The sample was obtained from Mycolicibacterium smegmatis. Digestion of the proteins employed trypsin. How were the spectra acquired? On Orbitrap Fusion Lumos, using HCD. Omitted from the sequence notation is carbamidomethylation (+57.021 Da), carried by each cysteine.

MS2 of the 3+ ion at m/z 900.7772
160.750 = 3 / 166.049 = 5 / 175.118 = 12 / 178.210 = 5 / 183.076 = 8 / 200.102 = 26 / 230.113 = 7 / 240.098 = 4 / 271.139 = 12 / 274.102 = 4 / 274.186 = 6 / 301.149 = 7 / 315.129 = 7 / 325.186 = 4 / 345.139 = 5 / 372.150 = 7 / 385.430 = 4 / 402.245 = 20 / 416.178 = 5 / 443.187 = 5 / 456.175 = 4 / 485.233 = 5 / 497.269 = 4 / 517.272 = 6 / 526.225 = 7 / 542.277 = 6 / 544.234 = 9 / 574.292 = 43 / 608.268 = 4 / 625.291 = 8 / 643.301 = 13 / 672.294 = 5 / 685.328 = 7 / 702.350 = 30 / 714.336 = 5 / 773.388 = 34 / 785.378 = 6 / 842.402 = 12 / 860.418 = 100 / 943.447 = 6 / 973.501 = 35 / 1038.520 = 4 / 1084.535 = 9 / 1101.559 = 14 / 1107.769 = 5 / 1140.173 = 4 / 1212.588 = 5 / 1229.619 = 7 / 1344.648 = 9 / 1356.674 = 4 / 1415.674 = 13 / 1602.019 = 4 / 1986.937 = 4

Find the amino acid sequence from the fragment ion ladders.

The precursor, m/z 900.7772 with charge state 3+, has neutral mass 2699.310 Da.

y series, C-terminal end first, starting from the mass of water plus a proton (19.018):
y1 175.118: +156.100 = R
y2 274.186: +99.068 = V
y3 402.245: +128.059 = Q
y4 517.272: +115.027 = D
y5 574.292: +57.020 = G
y6 702.350: +128.058 = Q
y7 773.388: +71.038 = A
y8 860.418: +87.030 = S
y9 973.501: +113.083 = L/I
y10 1101.559: +128.058 = Q
y11 1229.619: +128.060 = Q
y12 1344.648: +115.029 = D
y13 1415.674: +71.026 = A
MH+ exceeds the last y ion by 1284.64, corresponding to an open gap

b series (read from the N-terminus; start 1.007, a proton):
b2 200.102: +199.095 = tentatively A + Q, order unknown
b3 271.139: +71.037 = A
b? 544.234: +273.095 = tentatively C(+57.02) + L/I, or S + W, order unknown
b? 643.301: +99.067 = V
b? 714.336: +71.035 = A
b? 842.402: +128.066 = Q
b? 943.447: +101.045 = T
b? 1356.674: +413.227 = an open gap

The complement of y 1415.674 lies 342.20 from b 943.447: an open gap

Reading, N- to C-terminus: [199.095 Da]A[273.095 Da]VAQT[342.20 Da]ADQQLSAQGDQVR (unresolved stretches are given as masses). Mass does not tell L from I, so L stands for either.

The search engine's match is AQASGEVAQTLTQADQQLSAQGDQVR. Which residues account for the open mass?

Gap 199.095 -> AQ (199.096)
Gap 273.095 -> SGE (273.096)
Gap 342.20 -> LTQ (342.190)
Whole peptide: calculated 2699.311 Da, measured 2699.310.

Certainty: very strong, 99%
Marked peaks: y1 = 175.118, y2 = 274.186, y3 = 402.245, y4 = 517.272, y5 = 574.292, y6 = 702.350, y7 = 773.388, y8 = 860.418, y9 = 973.501, y10 = 1101.559, y11 = 1229.619, y12 = 1344.648, y13 = 1415.674, b2 = 200.102, b3 = 271.139, b6 = 544.234, b7 = 643.301, b8 = 714.336, b9 = 842.402, b10 = 943.447, b14 = 1356.674, y6-NH3 = 685.328, y10-NH3 = 1084.535, y10-H2O++ = 542.277, y11-NH3 = 1212.588, b2-NH3 = 183.076, b6-H2O = 526.225, b7-H2O = 625.291, b11-H2O = 1038.520, internal QT = 230.113, internal SGE = 274.102, internal AQT = 301.149, internal QAD = 315.129, internal ASGE = 345.139, internal DQQ = 372.150, internal TQAD = 416.178, internal QADQ = 443.187, internal DQQL = 485.233